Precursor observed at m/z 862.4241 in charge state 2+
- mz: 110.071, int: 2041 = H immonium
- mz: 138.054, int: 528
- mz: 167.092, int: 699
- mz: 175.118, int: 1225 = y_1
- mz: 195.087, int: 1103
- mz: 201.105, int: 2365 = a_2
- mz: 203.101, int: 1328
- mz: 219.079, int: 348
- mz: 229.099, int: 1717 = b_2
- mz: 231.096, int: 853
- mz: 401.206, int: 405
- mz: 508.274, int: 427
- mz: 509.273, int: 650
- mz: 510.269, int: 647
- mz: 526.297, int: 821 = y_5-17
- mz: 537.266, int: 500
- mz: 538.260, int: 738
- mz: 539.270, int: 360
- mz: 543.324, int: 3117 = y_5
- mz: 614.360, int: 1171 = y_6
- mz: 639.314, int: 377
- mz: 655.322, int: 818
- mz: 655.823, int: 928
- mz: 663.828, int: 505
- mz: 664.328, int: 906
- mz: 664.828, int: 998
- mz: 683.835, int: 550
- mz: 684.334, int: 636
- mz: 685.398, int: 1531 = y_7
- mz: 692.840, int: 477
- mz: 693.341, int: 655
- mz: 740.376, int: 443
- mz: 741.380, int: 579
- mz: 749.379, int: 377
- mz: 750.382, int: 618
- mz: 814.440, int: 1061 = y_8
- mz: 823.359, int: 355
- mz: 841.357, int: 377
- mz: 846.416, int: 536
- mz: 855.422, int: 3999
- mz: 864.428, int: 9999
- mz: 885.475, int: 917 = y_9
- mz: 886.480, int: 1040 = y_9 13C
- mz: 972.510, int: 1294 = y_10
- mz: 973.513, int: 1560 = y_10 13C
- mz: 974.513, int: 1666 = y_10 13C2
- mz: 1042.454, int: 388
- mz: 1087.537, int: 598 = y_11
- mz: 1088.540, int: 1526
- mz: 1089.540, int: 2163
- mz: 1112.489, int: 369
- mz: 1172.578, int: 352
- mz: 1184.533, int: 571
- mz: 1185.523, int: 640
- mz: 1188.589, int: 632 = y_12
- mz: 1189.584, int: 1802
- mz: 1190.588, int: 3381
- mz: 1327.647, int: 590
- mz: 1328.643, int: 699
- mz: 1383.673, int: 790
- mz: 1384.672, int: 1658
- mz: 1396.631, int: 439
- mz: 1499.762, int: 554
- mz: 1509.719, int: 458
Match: (+26.02)-AMIGHTDSAEAAPGTIR
Confidence: probable, 85%
Could also be: nothing close
Modified residues: an acetaldehyde adduct on the N-terminus | Monoisotopic mass: 1722.8359 Da | Error: -1.3 ppm | Share of listed intensity explained: 32% | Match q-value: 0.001 | Source protein: Nucleoside diphosphate kinase, mitochondrial (NME4, O00746) | Location: 122-138 | Observed mass: 1722.834 Da | Residues the ladder does not order: A1-M2, I3-H5, P13-I16

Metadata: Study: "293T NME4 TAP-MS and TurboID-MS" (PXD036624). Sampled organism(s): Homo sapiens. Conditions of this sample: strain: HEK293T; material: cells; treatment: bait: NME4. The protease here was trypsin. Spectra from Q Exactive HF, fragmentation method HCD.